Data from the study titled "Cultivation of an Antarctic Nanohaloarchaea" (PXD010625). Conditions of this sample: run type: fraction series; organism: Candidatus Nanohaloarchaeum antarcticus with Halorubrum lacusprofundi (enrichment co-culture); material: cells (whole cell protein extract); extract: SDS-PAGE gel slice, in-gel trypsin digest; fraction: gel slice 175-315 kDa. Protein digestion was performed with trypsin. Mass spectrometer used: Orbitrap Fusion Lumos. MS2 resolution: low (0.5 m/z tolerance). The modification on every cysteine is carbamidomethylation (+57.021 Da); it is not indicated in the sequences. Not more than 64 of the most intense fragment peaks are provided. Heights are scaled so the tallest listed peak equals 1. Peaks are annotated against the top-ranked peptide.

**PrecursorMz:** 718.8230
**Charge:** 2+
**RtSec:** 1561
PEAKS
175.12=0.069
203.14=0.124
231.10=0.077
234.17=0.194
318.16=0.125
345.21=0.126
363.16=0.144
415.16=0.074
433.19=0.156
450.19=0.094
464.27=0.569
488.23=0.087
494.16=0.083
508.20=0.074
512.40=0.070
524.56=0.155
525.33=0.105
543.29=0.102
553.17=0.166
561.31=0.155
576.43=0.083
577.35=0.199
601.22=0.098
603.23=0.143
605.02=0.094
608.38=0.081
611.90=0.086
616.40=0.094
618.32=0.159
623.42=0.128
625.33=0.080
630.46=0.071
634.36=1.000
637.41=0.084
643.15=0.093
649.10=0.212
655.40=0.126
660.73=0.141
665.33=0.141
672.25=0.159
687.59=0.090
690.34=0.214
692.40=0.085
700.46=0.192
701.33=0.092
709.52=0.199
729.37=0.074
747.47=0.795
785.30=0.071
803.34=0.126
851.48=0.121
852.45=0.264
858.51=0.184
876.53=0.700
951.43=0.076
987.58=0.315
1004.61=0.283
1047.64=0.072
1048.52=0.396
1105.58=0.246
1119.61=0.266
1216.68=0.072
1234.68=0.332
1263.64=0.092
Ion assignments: 234.17 y2 +SK; 363.16 y3 +E; 464.27 y4 +T; 577.35 y5 +I; 634.36 y6 +G; 747.47 y7 +L; 876.53 y8 +E; 1004.61 y9 +Q; 1119.61 y10 +D; 1234.68 y11 +D; 203.14 b2 +SD; 318.16 b3 +D; 433.19 b4 +D; 561.31 b5 +Q; 690.34 b6 +E; 803.34 b7 +L; 345.21 y3-18; 616.40 y6-18; 729.37 y7-18; 858.51 y8-18; 987.58 y9-17; 1216.68 y11-18; 415.16 b4-18; 543.29 b5-18; 672.25 b6-18; 785.30 b7-18; 175.12 a2
Proposed sequence: SDDDQELGITESK
Posterior probability: 99%
PTMs: none; Chemical formula: C57H93N15O28; Share of listed intensity explained: 59%